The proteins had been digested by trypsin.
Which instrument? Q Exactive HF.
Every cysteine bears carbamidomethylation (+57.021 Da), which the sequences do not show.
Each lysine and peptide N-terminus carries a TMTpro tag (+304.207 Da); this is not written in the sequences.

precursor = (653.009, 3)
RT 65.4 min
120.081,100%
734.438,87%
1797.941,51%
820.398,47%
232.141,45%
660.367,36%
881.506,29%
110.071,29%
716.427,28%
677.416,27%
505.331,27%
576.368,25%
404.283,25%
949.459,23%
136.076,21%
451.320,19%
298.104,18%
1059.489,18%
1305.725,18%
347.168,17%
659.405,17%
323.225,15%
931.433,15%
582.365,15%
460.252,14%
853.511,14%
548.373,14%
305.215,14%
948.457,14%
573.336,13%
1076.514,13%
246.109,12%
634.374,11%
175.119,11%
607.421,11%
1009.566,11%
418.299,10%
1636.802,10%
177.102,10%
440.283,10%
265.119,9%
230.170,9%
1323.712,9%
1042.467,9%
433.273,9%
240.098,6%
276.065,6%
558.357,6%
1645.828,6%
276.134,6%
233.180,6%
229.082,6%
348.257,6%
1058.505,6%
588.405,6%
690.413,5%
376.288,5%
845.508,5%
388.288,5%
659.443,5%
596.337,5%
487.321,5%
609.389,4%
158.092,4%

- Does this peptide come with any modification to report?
  No, nothing to report.

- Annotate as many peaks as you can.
  imm. F at 120.081; b5 at 734.438; y7 at 820.398; y2 at 232.141; y6 at 660.367; b6 at 881.506; b5-H2O at 716.427; b4 at 677.416; b2 at 505.331; b3 at 576.368; b1 at 404.283; y9-NH3 at 1059.489; y3 at 347.168; b4-H2O at 659.405; y8-NH3 at 931.433; y4 at 460.252; a6 at 853.511; a3 at 548.373; tag ion at 305.215; y8 at 948.457; y5 at 573.336; y9 at 1076.514; y1 at 175.119; b7 at 1009.566; b3-H2O at 558.357; internal FQ at 276.134; y9-H2O at 1058.505; a1 at 376.288; b2-H2O at 487.321; y1-NH3 at 158.092

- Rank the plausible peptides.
  VTATGFQQCSLIDGR (99%)

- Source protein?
  Delta and Notch-like epidermal growth factor-related receptor (Dner, A0A1W2Q656), residues 251 to 265.